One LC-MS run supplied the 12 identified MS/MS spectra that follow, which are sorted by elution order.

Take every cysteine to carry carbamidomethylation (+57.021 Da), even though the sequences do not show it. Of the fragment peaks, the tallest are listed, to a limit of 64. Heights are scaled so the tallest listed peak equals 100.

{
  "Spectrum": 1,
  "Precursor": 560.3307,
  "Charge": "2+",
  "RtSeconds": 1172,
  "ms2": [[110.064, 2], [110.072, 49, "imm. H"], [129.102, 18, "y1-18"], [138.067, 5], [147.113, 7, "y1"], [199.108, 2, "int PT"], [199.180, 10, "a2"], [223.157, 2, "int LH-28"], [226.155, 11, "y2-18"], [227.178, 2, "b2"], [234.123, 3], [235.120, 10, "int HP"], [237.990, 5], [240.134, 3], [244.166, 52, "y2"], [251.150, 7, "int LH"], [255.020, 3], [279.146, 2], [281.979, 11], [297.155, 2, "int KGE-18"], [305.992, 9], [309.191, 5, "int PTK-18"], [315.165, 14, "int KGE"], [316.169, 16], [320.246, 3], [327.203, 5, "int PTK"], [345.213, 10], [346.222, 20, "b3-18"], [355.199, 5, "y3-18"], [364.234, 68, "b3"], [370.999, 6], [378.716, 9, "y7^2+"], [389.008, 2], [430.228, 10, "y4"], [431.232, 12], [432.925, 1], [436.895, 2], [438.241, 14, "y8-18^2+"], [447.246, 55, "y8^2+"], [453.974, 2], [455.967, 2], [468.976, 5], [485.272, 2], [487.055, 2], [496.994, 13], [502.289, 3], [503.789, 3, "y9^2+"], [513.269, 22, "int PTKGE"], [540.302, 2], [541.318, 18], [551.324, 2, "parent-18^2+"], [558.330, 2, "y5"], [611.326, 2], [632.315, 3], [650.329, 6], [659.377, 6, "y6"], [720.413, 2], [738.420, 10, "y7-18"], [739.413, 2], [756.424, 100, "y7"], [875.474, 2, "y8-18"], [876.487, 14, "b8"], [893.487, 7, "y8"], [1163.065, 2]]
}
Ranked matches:
* LLHPTKGEPK, high, 99%
Residues the ladder does not order: G7-E8

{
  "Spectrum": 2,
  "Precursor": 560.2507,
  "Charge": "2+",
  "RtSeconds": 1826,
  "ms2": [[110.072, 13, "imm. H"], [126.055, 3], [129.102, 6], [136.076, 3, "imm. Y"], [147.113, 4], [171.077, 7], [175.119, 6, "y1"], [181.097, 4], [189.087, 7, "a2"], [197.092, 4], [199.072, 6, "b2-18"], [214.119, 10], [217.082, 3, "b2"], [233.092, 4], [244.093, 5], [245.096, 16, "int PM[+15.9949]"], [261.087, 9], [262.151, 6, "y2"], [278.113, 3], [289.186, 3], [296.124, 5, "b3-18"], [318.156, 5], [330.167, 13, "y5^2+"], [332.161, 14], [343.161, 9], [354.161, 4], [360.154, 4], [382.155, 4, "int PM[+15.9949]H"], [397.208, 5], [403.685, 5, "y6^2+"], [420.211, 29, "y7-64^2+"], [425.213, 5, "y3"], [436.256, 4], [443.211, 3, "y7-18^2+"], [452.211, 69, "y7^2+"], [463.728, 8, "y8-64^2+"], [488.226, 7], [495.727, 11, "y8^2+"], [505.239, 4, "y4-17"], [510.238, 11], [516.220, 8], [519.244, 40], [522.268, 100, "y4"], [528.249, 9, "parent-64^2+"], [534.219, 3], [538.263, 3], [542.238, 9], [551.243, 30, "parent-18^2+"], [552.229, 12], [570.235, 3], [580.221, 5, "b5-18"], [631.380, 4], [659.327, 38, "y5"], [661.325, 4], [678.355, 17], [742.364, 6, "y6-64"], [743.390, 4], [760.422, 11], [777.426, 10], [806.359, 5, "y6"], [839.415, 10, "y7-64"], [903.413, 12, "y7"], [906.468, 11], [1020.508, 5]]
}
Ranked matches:
* ESPM[+15.9949]HPYSR, high, 99%
Residues the ladder does not order: none

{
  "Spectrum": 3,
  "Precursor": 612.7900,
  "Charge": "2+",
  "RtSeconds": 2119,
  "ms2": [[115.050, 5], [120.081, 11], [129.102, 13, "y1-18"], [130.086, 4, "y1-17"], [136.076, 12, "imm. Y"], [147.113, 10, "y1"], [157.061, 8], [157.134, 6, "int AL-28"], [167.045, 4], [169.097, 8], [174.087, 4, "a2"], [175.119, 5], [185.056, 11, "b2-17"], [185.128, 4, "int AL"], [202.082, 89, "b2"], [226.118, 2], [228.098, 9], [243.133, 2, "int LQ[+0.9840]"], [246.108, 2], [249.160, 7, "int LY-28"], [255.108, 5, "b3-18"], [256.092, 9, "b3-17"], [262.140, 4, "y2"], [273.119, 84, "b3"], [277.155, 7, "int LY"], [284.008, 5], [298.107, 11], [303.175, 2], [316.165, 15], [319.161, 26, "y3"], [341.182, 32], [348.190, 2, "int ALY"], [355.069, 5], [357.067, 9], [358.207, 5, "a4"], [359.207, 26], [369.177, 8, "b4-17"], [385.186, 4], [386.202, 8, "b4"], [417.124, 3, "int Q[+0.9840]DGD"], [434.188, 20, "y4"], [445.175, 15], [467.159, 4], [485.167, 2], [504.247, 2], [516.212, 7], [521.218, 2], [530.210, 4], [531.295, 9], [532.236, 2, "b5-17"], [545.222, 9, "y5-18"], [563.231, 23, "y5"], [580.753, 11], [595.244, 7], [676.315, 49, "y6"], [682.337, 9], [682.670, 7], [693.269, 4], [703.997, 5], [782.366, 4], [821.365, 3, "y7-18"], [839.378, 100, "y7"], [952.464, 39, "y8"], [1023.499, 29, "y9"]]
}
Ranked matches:
* SNALYLQ[+0.9840]DGDK, high, 99%
Residues the ladder does not order: S1-N2

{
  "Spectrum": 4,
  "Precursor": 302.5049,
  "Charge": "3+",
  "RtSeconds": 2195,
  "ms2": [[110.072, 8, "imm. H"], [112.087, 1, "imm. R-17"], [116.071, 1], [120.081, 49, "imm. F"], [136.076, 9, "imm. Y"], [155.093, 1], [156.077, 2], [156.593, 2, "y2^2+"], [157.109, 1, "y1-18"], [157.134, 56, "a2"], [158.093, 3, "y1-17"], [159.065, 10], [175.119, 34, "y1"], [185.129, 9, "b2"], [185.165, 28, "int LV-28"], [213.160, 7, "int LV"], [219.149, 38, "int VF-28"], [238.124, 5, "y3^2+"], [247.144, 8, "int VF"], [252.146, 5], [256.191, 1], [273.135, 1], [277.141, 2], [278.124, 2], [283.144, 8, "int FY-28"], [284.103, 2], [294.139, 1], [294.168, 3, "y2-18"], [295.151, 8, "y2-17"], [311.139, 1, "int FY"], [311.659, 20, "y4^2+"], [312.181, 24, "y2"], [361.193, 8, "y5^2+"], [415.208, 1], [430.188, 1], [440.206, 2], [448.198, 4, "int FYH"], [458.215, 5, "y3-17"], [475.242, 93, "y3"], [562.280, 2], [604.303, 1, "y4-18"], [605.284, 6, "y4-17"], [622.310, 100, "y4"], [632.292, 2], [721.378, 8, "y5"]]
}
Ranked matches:
* ALVFYHR, high, 99%
Residues the ladder does not order: A1-L2

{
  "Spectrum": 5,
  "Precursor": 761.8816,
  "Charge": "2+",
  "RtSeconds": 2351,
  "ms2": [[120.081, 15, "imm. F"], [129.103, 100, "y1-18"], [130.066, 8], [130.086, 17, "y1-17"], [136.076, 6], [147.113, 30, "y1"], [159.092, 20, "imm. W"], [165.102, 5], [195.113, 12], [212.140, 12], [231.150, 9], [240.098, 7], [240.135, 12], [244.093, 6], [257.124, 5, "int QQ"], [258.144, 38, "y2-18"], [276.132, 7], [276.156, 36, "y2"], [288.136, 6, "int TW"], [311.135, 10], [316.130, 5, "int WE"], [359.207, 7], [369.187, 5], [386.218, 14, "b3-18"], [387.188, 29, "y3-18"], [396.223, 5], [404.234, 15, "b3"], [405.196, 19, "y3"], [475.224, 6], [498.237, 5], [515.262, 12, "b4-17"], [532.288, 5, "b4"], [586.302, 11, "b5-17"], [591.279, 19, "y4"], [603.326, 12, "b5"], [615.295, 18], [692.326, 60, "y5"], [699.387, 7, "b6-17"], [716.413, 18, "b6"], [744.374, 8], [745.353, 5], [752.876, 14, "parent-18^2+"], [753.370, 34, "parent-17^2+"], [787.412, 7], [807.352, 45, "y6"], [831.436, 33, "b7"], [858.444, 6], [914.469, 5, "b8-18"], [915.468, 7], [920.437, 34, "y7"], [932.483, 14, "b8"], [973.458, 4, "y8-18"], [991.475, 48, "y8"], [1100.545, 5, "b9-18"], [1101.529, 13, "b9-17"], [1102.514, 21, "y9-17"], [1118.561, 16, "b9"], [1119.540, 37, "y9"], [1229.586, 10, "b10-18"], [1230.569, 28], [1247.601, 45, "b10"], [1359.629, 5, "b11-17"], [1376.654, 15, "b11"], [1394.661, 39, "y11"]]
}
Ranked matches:
* KFQQAIDTWEEK, high, 99%
Residues the ladder does not order: F2-Q3

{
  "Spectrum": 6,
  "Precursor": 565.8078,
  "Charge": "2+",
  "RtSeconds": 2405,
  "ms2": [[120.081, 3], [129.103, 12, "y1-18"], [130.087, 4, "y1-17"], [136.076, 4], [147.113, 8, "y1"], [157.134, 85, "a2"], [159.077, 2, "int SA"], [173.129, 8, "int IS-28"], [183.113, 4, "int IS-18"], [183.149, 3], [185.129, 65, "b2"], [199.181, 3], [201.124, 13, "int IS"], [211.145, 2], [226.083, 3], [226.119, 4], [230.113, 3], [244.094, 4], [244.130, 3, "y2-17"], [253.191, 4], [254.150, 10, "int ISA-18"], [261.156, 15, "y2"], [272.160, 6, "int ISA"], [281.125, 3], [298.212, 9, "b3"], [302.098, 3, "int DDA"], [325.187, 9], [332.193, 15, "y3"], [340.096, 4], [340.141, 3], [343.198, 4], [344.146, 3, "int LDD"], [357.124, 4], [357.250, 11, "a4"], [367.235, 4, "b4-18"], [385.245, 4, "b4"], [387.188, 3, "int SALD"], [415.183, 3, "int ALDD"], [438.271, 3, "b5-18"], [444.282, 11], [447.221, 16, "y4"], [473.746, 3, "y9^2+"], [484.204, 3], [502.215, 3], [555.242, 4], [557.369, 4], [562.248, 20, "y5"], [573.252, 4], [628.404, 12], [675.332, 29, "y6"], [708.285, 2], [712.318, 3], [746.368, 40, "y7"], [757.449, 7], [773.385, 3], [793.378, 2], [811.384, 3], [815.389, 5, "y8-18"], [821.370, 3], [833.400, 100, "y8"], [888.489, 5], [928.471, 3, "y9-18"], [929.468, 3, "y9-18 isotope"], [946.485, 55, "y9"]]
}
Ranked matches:
* AIISALDDANK, high, 99%
Residues the ladder does not order: A1-I2

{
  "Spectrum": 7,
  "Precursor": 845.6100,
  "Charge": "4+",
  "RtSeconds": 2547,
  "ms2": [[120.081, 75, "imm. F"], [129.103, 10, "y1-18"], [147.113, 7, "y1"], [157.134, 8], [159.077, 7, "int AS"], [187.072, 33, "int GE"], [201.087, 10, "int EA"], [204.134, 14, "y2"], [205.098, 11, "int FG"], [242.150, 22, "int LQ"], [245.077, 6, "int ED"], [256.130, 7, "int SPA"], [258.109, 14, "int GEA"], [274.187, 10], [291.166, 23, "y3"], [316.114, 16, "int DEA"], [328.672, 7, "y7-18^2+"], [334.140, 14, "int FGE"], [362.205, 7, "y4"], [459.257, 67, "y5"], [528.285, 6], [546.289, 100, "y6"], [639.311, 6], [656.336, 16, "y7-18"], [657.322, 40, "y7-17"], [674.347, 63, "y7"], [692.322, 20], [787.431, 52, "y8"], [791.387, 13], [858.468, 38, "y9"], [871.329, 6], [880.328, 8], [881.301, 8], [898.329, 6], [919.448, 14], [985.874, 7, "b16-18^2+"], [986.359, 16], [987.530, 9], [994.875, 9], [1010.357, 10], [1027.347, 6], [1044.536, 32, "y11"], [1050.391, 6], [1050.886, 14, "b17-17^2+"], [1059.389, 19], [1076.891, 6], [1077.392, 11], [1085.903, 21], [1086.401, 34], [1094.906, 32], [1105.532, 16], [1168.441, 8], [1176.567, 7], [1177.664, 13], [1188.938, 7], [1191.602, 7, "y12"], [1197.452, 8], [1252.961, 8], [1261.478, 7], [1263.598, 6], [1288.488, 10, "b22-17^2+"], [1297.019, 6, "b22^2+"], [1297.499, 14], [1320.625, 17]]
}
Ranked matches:
* KQ[+0.9840]WDHSEDEKETDEDDEAFGEALQSPASGK, fairly high, 85%
Residues the ladder does not order: K1-A18, G20-E21

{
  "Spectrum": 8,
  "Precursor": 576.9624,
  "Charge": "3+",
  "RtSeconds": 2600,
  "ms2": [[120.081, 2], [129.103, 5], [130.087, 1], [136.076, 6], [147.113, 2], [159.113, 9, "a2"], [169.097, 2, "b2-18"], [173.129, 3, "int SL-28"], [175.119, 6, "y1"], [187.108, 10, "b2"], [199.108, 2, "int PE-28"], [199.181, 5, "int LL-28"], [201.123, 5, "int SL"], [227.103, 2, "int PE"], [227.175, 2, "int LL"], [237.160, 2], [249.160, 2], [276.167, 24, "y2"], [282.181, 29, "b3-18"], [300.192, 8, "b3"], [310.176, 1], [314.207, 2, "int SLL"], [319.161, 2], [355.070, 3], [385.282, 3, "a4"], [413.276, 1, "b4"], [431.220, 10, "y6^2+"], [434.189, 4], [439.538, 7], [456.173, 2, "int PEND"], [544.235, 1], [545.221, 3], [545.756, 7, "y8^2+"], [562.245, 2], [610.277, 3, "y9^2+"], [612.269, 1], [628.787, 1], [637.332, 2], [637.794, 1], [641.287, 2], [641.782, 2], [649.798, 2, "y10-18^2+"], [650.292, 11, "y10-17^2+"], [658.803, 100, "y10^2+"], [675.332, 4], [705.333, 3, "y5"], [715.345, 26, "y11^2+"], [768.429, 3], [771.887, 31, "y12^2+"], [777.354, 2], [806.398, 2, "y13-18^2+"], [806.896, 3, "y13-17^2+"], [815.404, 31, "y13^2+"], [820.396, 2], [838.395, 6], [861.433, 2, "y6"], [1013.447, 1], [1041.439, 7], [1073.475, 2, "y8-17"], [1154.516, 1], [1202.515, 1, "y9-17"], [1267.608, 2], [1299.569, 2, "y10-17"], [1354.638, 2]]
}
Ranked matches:
* VSLLPENDRWNETR, high, 99%
Residues the ladder does not order: N7-D8, W10-E12
Likely also present: AAQSFSNALYLQDGDK, 3+, precursor 576.61. Ions: 147.11: y1; 319.16: y3; 434.19: y4; 562.25: y5; 675.33: y6; 777.35: b8; 838.40: y7

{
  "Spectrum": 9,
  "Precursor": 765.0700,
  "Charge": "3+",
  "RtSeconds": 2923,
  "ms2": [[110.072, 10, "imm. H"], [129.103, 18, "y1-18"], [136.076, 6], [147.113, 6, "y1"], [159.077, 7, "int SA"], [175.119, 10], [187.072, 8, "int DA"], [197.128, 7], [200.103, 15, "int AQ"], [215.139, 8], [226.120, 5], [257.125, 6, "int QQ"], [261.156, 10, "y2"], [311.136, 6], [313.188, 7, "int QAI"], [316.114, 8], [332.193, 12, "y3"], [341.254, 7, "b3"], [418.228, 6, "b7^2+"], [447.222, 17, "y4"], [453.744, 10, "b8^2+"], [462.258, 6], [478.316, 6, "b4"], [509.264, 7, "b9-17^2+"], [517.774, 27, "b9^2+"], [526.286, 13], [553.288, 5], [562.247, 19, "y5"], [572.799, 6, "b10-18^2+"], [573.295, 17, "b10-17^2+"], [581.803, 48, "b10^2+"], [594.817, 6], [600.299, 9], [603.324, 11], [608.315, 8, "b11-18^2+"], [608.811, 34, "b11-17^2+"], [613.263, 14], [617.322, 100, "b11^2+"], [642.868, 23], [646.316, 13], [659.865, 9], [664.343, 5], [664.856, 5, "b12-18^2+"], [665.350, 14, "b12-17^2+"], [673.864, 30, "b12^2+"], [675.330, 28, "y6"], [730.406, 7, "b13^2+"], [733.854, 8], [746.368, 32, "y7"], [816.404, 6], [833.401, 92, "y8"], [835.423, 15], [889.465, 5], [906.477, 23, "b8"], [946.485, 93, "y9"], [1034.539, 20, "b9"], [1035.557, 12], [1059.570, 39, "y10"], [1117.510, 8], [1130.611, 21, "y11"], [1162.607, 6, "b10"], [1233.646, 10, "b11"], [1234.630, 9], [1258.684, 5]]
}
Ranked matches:
* KLVHNNEAQQAIISALDDANK isolated at M+1, fairly high, 90%
Residues the ladder does not order: K1-V3, N5-E7

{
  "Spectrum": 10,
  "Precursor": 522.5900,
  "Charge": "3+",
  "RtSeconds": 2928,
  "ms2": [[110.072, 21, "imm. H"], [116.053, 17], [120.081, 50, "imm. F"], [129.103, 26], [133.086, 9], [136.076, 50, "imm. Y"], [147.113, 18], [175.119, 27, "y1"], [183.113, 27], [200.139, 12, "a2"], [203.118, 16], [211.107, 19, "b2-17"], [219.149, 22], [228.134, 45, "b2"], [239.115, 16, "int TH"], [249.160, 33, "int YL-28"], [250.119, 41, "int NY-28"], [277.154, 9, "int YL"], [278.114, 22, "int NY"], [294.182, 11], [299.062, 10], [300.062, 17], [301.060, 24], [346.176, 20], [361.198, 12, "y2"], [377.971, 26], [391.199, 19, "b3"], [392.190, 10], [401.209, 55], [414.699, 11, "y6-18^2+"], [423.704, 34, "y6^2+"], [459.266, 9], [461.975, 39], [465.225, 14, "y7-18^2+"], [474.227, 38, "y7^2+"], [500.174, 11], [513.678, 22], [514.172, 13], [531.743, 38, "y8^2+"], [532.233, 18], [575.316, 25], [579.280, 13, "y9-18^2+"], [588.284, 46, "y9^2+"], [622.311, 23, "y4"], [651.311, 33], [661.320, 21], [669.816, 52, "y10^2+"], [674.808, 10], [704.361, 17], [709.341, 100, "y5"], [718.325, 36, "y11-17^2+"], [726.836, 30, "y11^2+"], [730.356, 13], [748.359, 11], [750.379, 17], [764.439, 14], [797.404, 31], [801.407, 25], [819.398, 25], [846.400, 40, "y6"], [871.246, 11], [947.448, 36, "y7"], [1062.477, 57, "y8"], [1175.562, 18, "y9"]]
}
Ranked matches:
* INYLDTHSNFWR, high, 99%
Residues the ladder does not order: N9-F10

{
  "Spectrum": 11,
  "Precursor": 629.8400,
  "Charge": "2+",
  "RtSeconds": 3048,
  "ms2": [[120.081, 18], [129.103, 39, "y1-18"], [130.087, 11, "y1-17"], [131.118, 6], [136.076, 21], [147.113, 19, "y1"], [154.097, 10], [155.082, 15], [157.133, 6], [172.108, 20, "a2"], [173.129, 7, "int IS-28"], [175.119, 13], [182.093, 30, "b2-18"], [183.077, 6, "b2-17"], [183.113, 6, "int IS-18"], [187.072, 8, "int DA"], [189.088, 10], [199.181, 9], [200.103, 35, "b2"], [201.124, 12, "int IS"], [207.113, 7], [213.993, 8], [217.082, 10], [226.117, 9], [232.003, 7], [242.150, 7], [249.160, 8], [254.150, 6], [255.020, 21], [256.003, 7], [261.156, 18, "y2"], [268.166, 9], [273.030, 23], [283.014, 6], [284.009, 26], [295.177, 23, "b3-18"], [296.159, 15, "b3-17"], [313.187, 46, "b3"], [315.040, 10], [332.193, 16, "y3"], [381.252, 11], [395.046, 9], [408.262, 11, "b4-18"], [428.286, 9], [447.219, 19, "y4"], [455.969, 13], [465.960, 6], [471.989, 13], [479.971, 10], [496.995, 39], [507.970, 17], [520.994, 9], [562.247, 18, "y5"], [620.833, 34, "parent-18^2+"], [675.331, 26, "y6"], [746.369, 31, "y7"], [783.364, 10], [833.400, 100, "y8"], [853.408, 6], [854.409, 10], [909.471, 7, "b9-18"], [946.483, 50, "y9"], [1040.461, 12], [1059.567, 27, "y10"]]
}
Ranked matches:
* QAIISALDDANK, high, 99%
Residues the ladder does not order: Q1-A2

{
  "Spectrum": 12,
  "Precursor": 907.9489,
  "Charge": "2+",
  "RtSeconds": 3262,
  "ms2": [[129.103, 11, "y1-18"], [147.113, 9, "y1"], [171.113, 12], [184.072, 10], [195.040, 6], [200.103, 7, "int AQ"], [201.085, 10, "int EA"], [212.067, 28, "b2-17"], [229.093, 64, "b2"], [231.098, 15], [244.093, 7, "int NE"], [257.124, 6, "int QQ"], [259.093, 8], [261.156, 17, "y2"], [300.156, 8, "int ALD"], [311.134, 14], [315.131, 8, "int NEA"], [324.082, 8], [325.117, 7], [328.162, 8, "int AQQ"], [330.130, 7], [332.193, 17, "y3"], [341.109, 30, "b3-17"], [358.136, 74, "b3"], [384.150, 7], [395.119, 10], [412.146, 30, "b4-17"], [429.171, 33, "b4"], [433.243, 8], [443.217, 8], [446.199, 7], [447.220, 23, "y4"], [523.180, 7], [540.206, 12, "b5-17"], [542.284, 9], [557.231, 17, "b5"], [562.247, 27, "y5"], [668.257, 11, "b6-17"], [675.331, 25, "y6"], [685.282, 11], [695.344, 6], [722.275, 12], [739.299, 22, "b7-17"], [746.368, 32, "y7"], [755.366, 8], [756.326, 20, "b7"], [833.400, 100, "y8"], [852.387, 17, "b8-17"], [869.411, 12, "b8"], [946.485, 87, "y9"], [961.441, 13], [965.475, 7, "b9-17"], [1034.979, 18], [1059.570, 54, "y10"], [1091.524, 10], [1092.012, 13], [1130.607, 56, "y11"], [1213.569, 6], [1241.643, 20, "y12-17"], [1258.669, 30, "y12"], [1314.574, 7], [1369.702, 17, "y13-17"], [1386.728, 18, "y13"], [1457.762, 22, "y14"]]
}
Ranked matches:
* NNEAQQAIISALDDANK, high, 99%
Residues the ladder does not order: none

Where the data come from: The specimen is from Homo sapiens. Fragmented using HCD.